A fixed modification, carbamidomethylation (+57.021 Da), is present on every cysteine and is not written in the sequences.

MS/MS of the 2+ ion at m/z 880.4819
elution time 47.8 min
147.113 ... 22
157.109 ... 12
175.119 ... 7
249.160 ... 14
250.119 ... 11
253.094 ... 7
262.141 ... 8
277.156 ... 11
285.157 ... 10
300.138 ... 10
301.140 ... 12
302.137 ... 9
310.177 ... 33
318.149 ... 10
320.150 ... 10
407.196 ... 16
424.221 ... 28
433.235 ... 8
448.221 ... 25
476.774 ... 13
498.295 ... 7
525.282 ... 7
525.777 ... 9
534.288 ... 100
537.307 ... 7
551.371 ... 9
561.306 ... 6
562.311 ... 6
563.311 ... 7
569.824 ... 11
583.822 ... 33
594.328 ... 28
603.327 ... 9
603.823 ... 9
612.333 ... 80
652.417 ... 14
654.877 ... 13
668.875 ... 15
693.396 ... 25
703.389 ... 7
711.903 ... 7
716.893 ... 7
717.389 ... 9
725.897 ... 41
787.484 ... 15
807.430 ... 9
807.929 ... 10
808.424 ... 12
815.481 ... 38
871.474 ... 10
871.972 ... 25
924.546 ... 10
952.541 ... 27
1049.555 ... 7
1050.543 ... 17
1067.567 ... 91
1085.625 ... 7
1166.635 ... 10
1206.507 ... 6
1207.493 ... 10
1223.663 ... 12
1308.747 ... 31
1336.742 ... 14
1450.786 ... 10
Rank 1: RPAILTYHDVGLNYK
Posterior probability: 99%
Lower-ranked matches: none in contention
Modified residues: none
Mass error: +4.3 ppm
Share of listed intensity explained: 81%
Cleavages seen: 10 of 14
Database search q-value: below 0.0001
From protein: Protein NDRG2 (NDRG2, A0A6J2B384)
Organism: Zalophus californianus
Labelled peaks:
ion	m/z
y1	147.113
internal-HD	253.094
internal-GLN	285.157
y2	310.177
y3-NH3	407.196
y3	424.221
internal-GLNY	448.221
b8 2+	476.774
b9-H2O 2+	525.282
b9-NH3 2+	525.777
b9 2+	534.288
y4	537.307
b5	551.371
b10 2+	583.822
y5	594.328
b11-H2O 2+	603.327
b11-NH3 2+	603.823
b11 2+	612.333
b6	652.417
b12 2+	668.875
y6	693.396
b13-H2O 2+	716.893
b13-NH3 2+	717.389
b13 2+	725.897
a7	787.484
b14 2+	807.430
b14 2+ iso1	807.929
y7	808.424
b7	815.481
parent-H2O 2+	871.474
parent-NH3 2+	871.972
a8	924.546
b8	952.541
b9-H2O	1049.555
b9-NH3	1050.543
b9	1067.567
b10	1166.635
b11	1223.663
a12	1308.747
b12	1336.742
b13	1450.786

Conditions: Source organism: Zalophus californianus. Recorded for this sample: material: cerebrospinal fluid; setting: stranded animals in rehabilitation, collected post-mortem. The peptides result from digestion with trypsin. The peptides were measured on Orbitrap Fusion Lumos.